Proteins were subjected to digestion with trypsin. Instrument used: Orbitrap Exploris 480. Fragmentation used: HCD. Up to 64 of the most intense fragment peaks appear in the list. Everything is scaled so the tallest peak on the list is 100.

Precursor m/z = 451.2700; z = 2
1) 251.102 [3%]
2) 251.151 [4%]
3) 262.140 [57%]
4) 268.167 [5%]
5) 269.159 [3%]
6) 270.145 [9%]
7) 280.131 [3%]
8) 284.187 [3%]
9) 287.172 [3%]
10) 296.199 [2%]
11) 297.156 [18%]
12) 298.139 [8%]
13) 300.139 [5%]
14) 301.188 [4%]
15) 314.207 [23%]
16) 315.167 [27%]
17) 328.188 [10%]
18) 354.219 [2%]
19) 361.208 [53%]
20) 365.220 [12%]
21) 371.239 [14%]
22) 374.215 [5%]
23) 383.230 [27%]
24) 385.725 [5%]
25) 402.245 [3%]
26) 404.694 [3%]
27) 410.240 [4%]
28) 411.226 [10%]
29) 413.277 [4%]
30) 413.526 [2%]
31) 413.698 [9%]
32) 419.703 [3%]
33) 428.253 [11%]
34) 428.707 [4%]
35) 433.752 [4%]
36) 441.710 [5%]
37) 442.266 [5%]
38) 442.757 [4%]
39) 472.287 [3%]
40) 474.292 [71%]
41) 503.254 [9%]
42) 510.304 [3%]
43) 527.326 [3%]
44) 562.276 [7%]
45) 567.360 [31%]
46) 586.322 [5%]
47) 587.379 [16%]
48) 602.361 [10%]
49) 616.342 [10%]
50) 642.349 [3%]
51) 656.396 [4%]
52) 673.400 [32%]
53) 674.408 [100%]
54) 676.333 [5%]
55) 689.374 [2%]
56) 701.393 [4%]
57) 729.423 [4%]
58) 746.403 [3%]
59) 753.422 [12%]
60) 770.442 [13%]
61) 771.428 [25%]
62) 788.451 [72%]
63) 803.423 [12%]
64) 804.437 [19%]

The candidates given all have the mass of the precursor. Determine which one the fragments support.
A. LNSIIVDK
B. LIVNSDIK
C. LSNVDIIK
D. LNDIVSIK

Option A, LNSIIVDK.

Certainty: 99%
Peak assignments: 262.140 y2, 287.172 a3, 296.199 internal SII-18, 297.156 b3-18, 298.139 b3-17, 314.207 internal SII, 315.167 b3, 328.188 internal IVD, 361.208 y3, 385.725 y7-18^2, 410.240 b4-18, 411.226 b4-17, 413.277 internal SIIV, 428.253 b4, 442.266 precursor-18^2, 442.757 precursor-17^2, 474.292 y4, 587.379 y5, 656.396 y6-18, 674.408 y6, 770.442 y7-18, 771.428 y7-17, 788.451 y7